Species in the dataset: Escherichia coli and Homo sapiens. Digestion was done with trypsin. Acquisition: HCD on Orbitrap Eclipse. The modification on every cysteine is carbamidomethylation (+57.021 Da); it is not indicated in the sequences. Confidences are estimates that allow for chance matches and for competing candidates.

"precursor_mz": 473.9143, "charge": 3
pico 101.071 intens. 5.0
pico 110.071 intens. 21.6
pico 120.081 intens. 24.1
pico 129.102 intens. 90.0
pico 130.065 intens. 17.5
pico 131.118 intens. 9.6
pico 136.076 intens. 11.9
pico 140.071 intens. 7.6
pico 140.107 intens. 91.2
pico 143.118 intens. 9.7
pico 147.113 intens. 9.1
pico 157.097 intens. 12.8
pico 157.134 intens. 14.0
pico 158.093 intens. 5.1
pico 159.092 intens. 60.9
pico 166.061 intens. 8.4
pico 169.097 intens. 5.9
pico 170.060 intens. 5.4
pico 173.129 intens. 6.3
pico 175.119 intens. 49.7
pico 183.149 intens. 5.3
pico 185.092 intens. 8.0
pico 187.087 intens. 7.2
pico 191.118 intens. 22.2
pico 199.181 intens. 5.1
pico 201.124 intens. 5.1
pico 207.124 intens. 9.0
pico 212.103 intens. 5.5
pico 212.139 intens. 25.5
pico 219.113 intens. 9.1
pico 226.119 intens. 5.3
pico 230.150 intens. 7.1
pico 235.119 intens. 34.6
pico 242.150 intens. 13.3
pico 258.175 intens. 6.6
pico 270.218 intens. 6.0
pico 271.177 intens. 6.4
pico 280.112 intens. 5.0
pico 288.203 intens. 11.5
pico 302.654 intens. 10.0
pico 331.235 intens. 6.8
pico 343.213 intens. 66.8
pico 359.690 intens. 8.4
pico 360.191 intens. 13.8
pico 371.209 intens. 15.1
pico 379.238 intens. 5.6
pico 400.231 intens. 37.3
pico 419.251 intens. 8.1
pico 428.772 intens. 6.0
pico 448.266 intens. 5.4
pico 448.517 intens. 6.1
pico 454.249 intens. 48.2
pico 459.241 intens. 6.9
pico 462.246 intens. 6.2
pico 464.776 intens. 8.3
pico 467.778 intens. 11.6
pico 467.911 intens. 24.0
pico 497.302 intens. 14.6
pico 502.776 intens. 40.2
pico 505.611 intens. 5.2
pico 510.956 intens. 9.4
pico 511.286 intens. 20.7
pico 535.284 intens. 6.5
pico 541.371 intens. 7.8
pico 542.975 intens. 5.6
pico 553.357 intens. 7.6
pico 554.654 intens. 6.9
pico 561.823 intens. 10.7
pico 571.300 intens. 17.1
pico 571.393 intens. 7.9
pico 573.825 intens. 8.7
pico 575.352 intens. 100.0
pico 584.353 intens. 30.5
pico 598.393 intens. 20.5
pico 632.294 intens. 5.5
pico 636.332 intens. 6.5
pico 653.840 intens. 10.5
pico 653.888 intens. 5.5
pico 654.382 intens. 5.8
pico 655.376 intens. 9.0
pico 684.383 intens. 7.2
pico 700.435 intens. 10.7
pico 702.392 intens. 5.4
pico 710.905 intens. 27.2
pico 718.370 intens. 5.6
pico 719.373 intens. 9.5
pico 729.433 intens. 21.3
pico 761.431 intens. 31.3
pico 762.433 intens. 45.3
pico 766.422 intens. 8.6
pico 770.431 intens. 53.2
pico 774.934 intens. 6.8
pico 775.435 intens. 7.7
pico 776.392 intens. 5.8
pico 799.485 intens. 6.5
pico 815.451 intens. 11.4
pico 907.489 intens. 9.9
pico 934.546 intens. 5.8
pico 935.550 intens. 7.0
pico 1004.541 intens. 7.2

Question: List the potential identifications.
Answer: QTWPHWK[Propionyl]GPAR
ID confidence: 90%
Other contenders: nothing close

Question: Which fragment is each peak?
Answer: 101.071 -> a1+, 110.071 -> H immonium, 158.093 -> y1-NH3+, 159.092 -> W immonium, 175.119 -> y1+, 212.103 -> b2-H2O+, 226.119 -> int GPA, 343.213 -> y3+, 400.231 -> y4+, 454.249 -> y7++, 467.911 -> p-H2O+++, 502.776 -> y8++, 584.353 -> y5+, 632.294 -> b5-H2O+, 770.431 -> y6+, 907.489 -> y7+, 1004.541 -> y8+

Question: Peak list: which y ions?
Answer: y1, y3, y4, y5, y6, y7 and y8.

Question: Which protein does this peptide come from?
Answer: Unconventional myosin-Ib (MYO1B, O43795, Homo sapiens), residues 651 to 661.

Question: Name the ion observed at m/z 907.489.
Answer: The ion observed at m/z 907.489 is y7+. It represents the last 7 residues (HWKGPAR), charge 1+.

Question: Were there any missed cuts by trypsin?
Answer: None were missed.